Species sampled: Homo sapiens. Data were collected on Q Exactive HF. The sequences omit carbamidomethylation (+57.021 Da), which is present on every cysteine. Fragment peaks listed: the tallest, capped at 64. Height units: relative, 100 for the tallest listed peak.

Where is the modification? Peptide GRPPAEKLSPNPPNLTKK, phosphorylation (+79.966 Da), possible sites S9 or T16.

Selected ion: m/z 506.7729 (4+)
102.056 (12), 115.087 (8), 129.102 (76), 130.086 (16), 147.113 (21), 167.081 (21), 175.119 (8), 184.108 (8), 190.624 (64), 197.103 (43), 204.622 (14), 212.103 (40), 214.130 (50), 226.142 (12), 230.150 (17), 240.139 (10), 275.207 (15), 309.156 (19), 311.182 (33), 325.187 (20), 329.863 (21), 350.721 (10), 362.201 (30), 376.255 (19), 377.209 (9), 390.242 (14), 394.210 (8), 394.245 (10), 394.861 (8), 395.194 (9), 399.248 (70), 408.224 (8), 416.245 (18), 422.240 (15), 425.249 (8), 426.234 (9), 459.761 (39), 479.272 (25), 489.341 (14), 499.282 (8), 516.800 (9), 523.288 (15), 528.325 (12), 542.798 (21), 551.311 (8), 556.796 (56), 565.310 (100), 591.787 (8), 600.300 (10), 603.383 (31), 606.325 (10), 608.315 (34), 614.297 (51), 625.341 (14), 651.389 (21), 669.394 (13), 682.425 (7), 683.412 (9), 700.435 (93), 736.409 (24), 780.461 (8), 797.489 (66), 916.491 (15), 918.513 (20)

S9 carries the modification: GRPPAEKLS[+79.9663]PNPPNLTKK. Localization to S9 is in line with y7++ at 399.248, y6 at 700.435 and y7 at 797.489; localization to T16 is not.

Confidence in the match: 0.99
What each peak is: 147.113 is y1 | 275.207 is y2 | 376.255 is y3 | 489.341 is y4 | 603.383 is y5 | 700.435 is y6 | 350.721 is y6++ | 797.489 is y7 | 399.248 is y7++ | 214.130 is b2 | 311.182 is b3 | 204.622 is b4++ | 479.272 is b5 | 240.139 is b5++ | 608.315 is b6 | 736.409 is b7 | 425.249 is b8++ | 614.297 is b11++ | 129.102 is y1-H2O | 130.086 is y1-NH3 | 682.425 is y6-H2O | 683.412 is y6-NH3 | 780.461 is y7-NH3 | 390.242 is y7-H2O++ | 197.103 is b2-NH3 | 416.245 is b8-H2O++ | 918.513 is b9-H3PO4 | 459.761 is b9-H3PO4++ | 565.310 is b11-H3PO4++ | 184.108 is internal PN-CO | 212.103 is internal PN | 230.150 is internal TK | 309.156 is internal PNP | 325.187 is internal PNL | 395.194 is internal PPAE | 422.240 is internal PPNL | 426.234 is internal PAEK | 523.288 is internal PPAEK | 651.389 is internal PPNLTK | 102.056 is E immonium